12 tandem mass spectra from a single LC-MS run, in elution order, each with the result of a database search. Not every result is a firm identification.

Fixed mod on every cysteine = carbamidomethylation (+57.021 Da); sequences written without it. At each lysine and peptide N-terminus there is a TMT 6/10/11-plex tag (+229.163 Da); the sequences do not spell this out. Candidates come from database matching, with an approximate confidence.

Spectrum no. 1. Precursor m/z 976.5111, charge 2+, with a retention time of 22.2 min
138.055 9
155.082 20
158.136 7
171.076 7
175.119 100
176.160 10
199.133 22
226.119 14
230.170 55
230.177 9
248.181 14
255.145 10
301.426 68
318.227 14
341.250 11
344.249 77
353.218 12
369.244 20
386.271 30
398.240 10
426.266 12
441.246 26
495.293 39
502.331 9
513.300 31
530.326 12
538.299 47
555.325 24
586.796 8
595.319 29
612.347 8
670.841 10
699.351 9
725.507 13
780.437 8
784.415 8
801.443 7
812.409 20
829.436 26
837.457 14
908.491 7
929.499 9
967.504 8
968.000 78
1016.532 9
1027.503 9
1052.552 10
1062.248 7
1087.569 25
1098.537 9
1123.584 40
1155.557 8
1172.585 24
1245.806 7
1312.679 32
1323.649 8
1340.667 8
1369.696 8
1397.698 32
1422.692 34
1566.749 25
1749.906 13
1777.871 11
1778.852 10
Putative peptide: RGSP[+15.9949]GEAGSAGPAGPP[+15.9949]GLR
Confidence: moderate
Precursor neutral mass: 1951.008 Da
Annotated peaks: {"y(1)": 175.119, "parent-NH3^2": 968.000, "whole tag": 230.170, "y(5)-NH3": 538.299, "y(13)": 1123.584, "y(16)": 1422.692, "b(14)": 1397.698, "a(13)": 1312.679, "b(3)-NH3": 513.300, "b(1)": 386.271, "y(6)-NH3": 595.319, "y(4)-NH3": 441.246, "b(6)": 829.436, "y(18)": 1566.749, "y(5)": 555.325, "b(11)": 1172.585, "GP internal": 155.082, "b(6)-NH3": 812.409, "y(9)": 837.457, "AGP internal": 226.119, "b(3)": 530.326, "b(2)-NH3": 426.266, "y(12)": 1052.552, "b(13)^2": 670.841, "a(3)": 502.331, "b(9)-NH3": 1027.503, "b(10)-NH3": 1098.537, "b(14)^2": 699.351, "y(6)": 612.347, "b(13)": 1340.667, "b(11)-NH3": 1155.557, "parent-H2O^2": 967.504, "b(11)^2": 586.796, "a(14)": 1369.696, "y(8)": 780.437, "b(13)-NH3": 1323.649, "y(10)": 908.491, "P[+15.9949]G internal": 171.076, "a(6)": 801.443}

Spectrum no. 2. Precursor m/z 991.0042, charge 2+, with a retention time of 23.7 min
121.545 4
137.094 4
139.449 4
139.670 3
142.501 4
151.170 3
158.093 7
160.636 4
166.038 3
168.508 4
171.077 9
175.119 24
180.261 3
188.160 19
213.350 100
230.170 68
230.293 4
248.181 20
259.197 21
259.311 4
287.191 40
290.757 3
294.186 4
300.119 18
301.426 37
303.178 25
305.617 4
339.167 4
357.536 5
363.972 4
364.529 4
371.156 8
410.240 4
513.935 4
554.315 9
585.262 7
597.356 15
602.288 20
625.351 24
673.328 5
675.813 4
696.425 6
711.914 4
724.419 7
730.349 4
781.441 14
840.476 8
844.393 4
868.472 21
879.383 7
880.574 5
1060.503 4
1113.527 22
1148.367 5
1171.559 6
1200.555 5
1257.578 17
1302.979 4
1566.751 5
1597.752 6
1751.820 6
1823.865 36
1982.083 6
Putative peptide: GPP[+15.9949]GAVGSP[+15.9949]GVNGAP[+15.9949]GEAGR
Confidence: moderate
Precursor neutral mass: 1979.994 Da
Annotated peaks: {"whole tag": 230.170, "b(1)": 287.191, "y(3)": 303.178, "y(1)": 175.119, "b(5)": 625.351, "y(12)": 1113.527, "a(1)": 259.197, "b(8)": 868.472, "y(6)": 602.288, "P[+15.9949]GE internal": 300.119, "y(14)": 1257.578, "a(5)": 597.356, "b(7)": 781.441, "b(4)": 554.315, "a(8)": 840.476, "AP[+15.9949]GE internal": 371.156, "y(6)-NH3": 585.262, "y(1)-NH3": 158.093, "b(6)": 724.419, "a(6)": 696.425, "y(18)": 1597.752, "y(13)": 1200.555, "y(7)": 673.328, "y(9)": 844.393, "PP[+15.9949]GA internal": 339.167, "y(8)": 730.349}

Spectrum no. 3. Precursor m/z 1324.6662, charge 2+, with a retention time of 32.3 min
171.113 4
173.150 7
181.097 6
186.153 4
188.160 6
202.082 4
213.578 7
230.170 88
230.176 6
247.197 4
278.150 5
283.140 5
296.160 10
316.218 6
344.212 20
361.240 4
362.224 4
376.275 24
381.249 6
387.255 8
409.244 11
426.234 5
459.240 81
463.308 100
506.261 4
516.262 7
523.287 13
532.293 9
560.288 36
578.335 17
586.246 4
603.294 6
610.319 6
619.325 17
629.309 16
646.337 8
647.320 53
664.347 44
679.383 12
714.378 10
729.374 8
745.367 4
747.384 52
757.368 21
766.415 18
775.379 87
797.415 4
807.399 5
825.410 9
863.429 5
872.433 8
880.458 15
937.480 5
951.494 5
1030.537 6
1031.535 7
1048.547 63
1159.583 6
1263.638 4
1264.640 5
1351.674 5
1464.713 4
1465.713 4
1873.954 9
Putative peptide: NDTSQPPTLNSSQPANSTDSK as its M+1 isotope
Confidence: strong
Also possible: NDTSQPPTLN[+0.9840]SSQPANSTDSK [very weak]
Either deamidation, or the instrument picked a heavier isotope.
PTMs: only the fixed ones | Elemental formula: C103[13C]8H181N29[15N]2O43 | Intensity explained: 81% | From protein: SH3 and multiple ankyrin repeat domains protein 2 (Shank2, Q80Z38) | Precursor neutral mass: 2647.318 Da (M+1 peak)
Annotated peaks (best match): {"y(2)": 463.308, "whole tag": 230.170, "b(5)": 775.379, "b(2)": 459.240, "y(8)": 1048.547, "b(4)": 647.320, "a(5)": 747.384, "b(3)": 560.288, "y(1)": 376.275, "b(5)-H2O": 757.368, "b(1)": 344.212, "y(5)": 766.415, "a(4)": 619.325, "y(3)": 578.335, "b(4)-H2O": 629.309, "y(6)": 880.458, "PPTLN internal": 523.287, "y(4)": 679.383, "PPTL internal": 409.244, "PPT internal": 296.160, "a(3)": 532.293, "b(6)": 872.433, "y(8)-H2O+i": 1031.535, "y(9)-NH3": 1159.583, "a(1)": 316.218, "y(8)-H2O": 1030.537, "PPTLNS internal": 610.319, "PAN internal": 283.140, "y(7)": 951.494, "y(6)-NH3": 863.429, "PPT-H2O internal": 278.150, "y(10)+i": 1264.640, "PTLN internal": 426.234, "y(10)": 1263.638, "y(12)+i": 1465.713, "PANSTD internal": 586.246, "y(12)": 1464.713, "NS internal": 202.082}

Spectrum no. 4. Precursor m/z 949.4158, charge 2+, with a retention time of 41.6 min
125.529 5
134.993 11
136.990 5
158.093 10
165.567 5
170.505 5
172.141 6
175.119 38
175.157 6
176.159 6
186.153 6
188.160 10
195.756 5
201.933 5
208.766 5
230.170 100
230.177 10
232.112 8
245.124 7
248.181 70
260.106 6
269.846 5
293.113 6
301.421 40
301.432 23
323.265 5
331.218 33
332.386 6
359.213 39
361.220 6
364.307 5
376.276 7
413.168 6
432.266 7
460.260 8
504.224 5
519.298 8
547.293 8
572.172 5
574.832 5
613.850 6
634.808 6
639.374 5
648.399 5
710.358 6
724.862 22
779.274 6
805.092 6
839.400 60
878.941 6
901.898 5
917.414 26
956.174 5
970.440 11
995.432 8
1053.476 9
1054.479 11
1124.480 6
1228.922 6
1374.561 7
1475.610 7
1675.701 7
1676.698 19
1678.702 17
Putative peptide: ETSYEMM[+15.9949]MQCVSR as its M+1 isotope
Confidence: weak
Also possible: ETSYEMMM[+15.9949]QCVSR as its M+1 isotope [weak]
Same sequence; the site is what is uncertain.
From protein: Mitochondrial carrier homolog 1 (Mtch1, Q791T5) | Precursor neutral mass: 1896.817 Da (M+1 peak)
Annotated peaks (best match): {"whole tag": 230.170, "b(5)": 839.400, "b(1)": 359.213, "y(1)": 175.119, "a(1)": 331.218, "b(7)-CH4SO+i": 1054.479, "b(6)": 970.440, "y(1)-NH3": 158.093, "b(7)-CH4SO": 1053.476, "a(3)": 519.298, "b(3)": 547.293, "b(2)": 460.260, "a(2)": 432.266, "y(2)-NH3": 245.124, "b(4)": 710.358, "y(3)": 361.220, "y(4)-NH3": 504.224}

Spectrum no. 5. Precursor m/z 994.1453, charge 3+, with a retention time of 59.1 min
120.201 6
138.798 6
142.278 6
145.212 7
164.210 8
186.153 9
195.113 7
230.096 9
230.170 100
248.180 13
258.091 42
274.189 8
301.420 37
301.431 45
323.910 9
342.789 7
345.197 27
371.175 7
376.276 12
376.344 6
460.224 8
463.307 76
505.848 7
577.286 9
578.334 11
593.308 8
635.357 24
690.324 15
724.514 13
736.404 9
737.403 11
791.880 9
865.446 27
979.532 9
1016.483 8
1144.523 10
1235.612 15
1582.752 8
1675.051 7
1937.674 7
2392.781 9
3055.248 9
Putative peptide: DSSGNWREPPPEYPCIETGDSK as its M+1 isotope
Confidence: strong
PTMs: only the fixed ones | Elemental formula: C123[13C]8H197N31[15N]2O44S | Intensity explained: 51% | From protein: Protein N-terminal glutamine amidohydrolase (Ntaq1, Q80WB5) | Precursor neutral mass: 2979.414 Da (M+1 peak)
Annotated peaks: {"whole tag": 230.170, "y(2)": 463.307, "y(6)": 865.446, "b(1)": 345.197, "y(4)": 635.357, "y(9)": 1235.612, "b(5)": 690.324, "y(1)": 376.276, "y(3)": 578.334, "y(5)+i": 737.403, "b(8)-NH3": 1144.523, "y(5)": 736.404, "PCI internal": 371.175}

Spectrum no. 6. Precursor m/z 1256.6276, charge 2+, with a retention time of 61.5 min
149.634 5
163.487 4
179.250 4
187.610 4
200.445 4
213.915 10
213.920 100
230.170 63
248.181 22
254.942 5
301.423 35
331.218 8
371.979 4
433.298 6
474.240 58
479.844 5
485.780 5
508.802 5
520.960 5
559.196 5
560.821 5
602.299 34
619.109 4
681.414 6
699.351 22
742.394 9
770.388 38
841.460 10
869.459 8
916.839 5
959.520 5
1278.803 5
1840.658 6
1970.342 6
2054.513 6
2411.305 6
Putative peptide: EDQPAVPGETQGDNYFTGK as its M+1 isotope
Confidence: strong
PTMs: only the fixed ones | Elemental formula: C104[13C]8H169N25[15N]2O38 | Intensity explained: 49% | From protein: WD repeat-containing protein 3 (Wdr3, Q8BHB4) | Precursor neutral mass: 2511.241 Da (M+1 peak)
Annotated peaks: {"whole tag": 230.170, "b(2)": 474.240, "b(5)": 770.388, "b(3)": 602.299, "b(4)": 699.351, "a(6)": 841.460, "a(5)": 742.394, "b(6)": 869.459, "a(1)": 331.218, "y(4)": 681.414, "y(2)": 433.298}

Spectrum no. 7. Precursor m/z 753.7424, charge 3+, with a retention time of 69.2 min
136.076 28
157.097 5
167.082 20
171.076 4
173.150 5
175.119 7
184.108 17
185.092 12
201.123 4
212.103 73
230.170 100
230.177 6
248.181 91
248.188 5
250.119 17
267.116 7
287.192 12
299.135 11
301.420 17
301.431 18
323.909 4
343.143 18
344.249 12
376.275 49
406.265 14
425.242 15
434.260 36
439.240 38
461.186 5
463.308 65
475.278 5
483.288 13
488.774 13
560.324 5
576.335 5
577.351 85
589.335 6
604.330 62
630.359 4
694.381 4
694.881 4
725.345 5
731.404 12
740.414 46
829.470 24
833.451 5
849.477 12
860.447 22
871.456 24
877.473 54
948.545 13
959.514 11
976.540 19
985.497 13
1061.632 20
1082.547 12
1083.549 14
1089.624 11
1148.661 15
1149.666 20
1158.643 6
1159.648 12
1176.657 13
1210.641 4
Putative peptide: RNFTEVLSPNMYNSK as its M+1 isotope
Confidence: very strong
PTMs: only the fixed ones | Elemental formula: C94[13C]8H162N24[15N]2O29S | Intensity explained: 70% | From protein: Threonine--tRNA ligase 2, cytoplasmic (Tars3, Q8BLY2) | Precursor neutral mass: 2258.205 Da (M+1 peak)
Annotated peaks: {"whole tag": 230.170, "y(3)": 577.351, "PN internal": 212.103, "y(2)": 463.308, "b(5)": 877.473, "y(1)": 376.275, "y(4)": 740.414, "b(5)^2": 439.240, "imm. Y": 136.076, "y(5)": 871.456, "b(5)-NH3": 860.447, "a(7)": 1061.632, "a(8)+i": 1149.666, "SP-H2O internal": 167.082, "b(6)": 976.540, "PNM internal": 343.143, "PN-CO internal": 184.108, "a(8)": 1148.661, "y(7)+i": 1083.549, "a(6)": 948.545, "b(2)-NH3": 483.288, "b(6)^2": 488.774, "y(6)": 985.497, "b(8)": 1176.657, "b(8)-H2O+i": 1159.648, "b(4)-NH3": 731.404, "y(7)": 1082.547, "SP internal": 185.092, "a(5)": 849.477, "b(7)": 1089.624, "SPN internal": 299.135, "b(6)-NH3": 959.514, "b(8)-H2O": 1158.643, "y(3)-NH3": 560.324, "SP-CO internal": 157.097, "b(10)^2+i": 694.881, "LS internal": 201.123, "b(3)-NH3": 630.359, "b(10)^2": 694.381}

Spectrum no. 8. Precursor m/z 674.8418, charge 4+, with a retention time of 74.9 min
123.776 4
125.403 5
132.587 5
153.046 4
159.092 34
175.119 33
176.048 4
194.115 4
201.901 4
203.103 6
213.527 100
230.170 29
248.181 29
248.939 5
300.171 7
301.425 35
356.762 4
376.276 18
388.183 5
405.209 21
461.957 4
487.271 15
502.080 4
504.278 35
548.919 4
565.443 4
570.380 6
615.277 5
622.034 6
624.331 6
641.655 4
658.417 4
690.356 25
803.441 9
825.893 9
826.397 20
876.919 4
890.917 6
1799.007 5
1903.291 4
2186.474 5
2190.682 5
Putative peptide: EQHQFHRDVEDEILWVTER as its M+1 isotope
Confidence: strong
PTMs: only the fixed ones | Elemental formula: C116[13C]4H180N33[15N]O37 | Intensity explained: 44% | From protein: Spectrin beta chain (Sptbn2, Q68FG2) | Precursor neutral mass: 2695.338 Da (M+1 peak)
Annotated peaks: {"y(4)": 504.278, "imm. W": 159.092, "y(1)": 175.119, "whole tag": 230.170, "y(5)": 690.356, "y(3)": 405.209, "b(11)^2+i": 826.397, "b(2)": 487.271, "y(6)": 803.441, "b(11)^2": 825.893, "b(3)": 624.331, "y(3)-NH3": 388.183}

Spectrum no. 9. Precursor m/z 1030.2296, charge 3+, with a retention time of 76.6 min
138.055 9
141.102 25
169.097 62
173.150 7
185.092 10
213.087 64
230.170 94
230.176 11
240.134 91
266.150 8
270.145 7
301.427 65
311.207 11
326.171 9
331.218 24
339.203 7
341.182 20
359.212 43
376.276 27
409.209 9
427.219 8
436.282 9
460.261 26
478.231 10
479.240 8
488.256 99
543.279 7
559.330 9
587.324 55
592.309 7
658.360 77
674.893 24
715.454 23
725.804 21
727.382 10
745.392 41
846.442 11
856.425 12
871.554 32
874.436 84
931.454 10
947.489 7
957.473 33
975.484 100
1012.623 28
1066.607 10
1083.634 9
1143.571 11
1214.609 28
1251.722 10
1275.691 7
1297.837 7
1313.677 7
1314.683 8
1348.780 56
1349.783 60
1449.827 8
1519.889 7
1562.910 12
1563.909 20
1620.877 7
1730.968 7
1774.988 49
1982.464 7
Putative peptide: EEVASETPAAVPDITPPAPDRPIEK as its M+1 isotope
Confidence: very strong
PTMs: only the fixed ones | Elemental formula: C131[13C]8H225N31[15N]2O45 | Intensity explained: 86% | From protein: Protein CASC3 (Casc3, Q8K3W3) | Precursor neutral mass: 3087.667 Da (M+1 peak)
Annotated peaks: {"b(7)": 975.484, "b(2)": 488.256, "whole tag": 230.170, "PAA internal": 240.134, "b(6)": 874.436, "b(4)": 658.360, "PD internal": 213.087, "PA internal": 169.097, "y(10)+i": 1349.783, "y(10)": 1348.780, "b(3)": 587.324, "y(14)": 1774.988, "b(1)": 359.212, "b(5)": 745.392, "b(7)-H2O": 957.473, "y(5)": 871.554, "b(10)": 1214.609, "y(1)": 376.276, "a(2)": 460.261, "PA-CO internal": 141.102, "a(1)": 331.218, "y(10)^2": 674.893, "y(4)": 715.454, "y(12)+i": 1563.909, "TPAA internal": 341.182, "b(6)-H2O": 856.425, "y(12)": 1562.910, "b(9)": 1143.571, "a(6)": 846.442, "y(7)-NH3": 1066.607, "y(9)": 1251.722, "b(5)-H2O": 727.382, "PPAPD internal": 478.231, "PD-CO internal": 185.092, "PDI internal": 326.171, "y(5)^2": 436.282, "y(7)": 1083.634, "a(3)": 559.330, "PPA internal": 266.150, "y(11)": 1449.827, "PDIT internal": 427.219, "b(11)+i": 1314.683, "PAAV internal": 339.203, "a(7)": 947.489, "TPA internal": 270.145, "b(11)": 1313.677}

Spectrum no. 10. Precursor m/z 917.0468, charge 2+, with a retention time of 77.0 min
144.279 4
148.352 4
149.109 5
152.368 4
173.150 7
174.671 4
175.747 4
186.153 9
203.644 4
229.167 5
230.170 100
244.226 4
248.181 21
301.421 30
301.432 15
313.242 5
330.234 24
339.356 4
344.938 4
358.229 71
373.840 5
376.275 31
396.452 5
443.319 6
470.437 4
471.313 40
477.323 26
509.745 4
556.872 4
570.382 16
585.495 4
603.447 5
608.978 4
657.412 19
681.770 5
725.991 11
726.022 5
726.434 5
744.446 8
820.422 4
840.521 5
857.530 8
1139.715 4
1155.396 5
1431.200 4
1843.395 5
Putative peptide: QIVSSIQEQITK as its M+1 isotope
Confidence: strong
Also possible: QIVSSIQEQ[+0.9840]ITK [very weak]; QIVSSIQ[+0.9840]EQITK [very weak]
Either deamidation, or the instrument picked a heavier isotope.
PTMs: only the fixed ones | Elemental formula: C75[13C]8H144N18[15N]2O25 | Intensity explained: 62% | From protein: Nesprin-1 (Syne1, Q6ZWR6) | Precursor neutral mass: 1832.079 Da (M+1 peak)
Annotated peaks (best match): {"whole tag": 230.170, "b(1)": 358.229, "b(2)": 471.313, "y(1)": 376.275, "y(2)": 477.323, "a(1)": 330.234, "b(4)": 657.412, "b(3)": 570.382, "b(5)": 744.446, "b(6)": 857.530, "a(2)": 443.319, "b(5)-H2O": 726.434}

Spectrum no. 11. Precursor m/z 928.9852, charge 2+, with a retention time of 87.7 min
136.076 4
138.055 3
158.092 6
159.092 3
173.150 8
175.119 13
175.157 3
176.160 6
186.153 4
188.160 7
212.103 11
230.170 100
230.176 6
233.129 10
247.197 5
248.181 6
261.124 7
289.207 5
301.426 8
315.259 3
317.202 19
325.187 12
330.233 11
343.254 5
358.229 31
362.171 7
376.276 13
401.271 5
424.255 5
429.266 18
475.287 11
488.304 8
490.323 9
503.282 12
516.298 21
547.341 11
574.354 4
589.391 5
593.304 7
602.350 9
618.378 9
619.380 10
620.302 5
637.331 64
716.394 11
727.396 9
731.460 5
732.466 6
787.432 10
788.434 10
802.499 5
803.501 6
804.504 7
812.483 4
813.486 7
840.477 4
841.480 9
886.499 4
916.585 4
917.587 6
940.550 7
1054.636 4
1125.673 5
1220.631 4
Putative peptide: SWVNAVAFDPYTTR as its M+1 isotope
Confidence: very strong
PTMs: only the fixed ones | Elemental formula: C83[13C]4H127N20[15N]O24 | Intensity explained: 45% | From protein: Dystrophia myotonica WD repeat-containing protein (Dmwd, Q08274) | Precursor neutral mass: 1855.956 Da (M+1 peak)
Annotated peaks: {"whole tag": 230.170, "y(5)": 637.331, "b(1)": 317.202, "y(1)": 175.119, "b(2)": 503.282, "b(4)": 716.394, "a(2)": 475.287, "b(5)+i": 788.434, "b(5)": 787.432, "b(3)": 602.350, "PYT internal": 362.171, "y(1)-NH3": 158.092, "y(5)-NH3": 620.302, "a(1)": 289.207, "a(3)": 574.354, "b(6)": 886.499, "imm. Y": 136.076, "imm. W": 159.092}

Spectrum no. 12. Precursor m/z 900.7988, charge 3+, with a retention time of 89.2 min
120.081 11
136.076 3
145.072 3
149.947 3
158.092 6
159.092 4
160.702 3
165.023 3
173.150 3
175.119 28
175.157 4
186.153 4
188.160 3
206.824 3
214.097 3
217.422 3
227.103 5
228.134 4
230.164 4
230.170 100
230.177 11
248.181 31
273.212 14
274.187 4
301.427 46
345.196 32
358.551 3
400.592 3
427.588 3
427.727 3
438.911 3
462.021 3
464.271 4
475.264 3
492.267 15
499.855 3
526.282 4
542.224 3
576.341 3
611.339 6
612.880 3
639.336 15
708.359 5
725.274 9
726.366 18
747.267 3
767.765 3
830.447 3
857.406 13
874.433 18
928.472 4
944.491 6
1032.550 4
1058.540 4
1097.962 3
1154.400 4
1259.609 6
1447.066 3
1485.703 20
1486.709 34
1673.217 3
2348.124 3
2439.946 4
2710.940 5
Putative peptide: DFFSMKPEWENLNQSNVR as its M+1 isotope
Confidence: very strong
PTMs: only the fixed ones | Elemental formula: C115[13C]8H185N29[15N]2O35S | Intensity explained: 57% | From protein: Solute carrier family 12 member 5 (Slc12a5, Q91V14) | Precursor neutral mass: 2699.375 Da (M+1 peak)
Annotated peaks: {"whole tag": 230.170, "y(12)+i": 1486.709, "b(1)": 345.196, "y(1)": 175.119, "y(12)": 1485.703, "b(4)": 726.366, "b(2)": 492.267, "b(3)": 639.336, "b(5)": 857.406, "imm. F": 120.081, "y(10)": 1259.609, "y(1)-NH3": 158.092, "y(8)": 944.491, "a(3)": 611.339, "b(4)-H2O": 708.359, "a(2)": 464.271, "imm. W": 159.092, "y(2)": 274.187, "PEWE internal": 542.224, "y(7)": 830.447, "SMK internal": 576.341, "y(4)": 475.264}

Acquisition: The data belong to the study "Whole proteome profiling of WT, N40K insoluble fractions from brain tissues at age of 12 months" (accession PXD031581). The sample was taken from Mus musculus. The sample: run type: fraction series; material: hippocampus; time: 12 months of age; extract: RIPA-insoluble fraction (8 M urea, 2% SDS); tmt mix: wild type and N40K transgenic; fraction: 25. The protease here was trypsin. MS instrument: Q Exactive HF | fragmentation: HCD.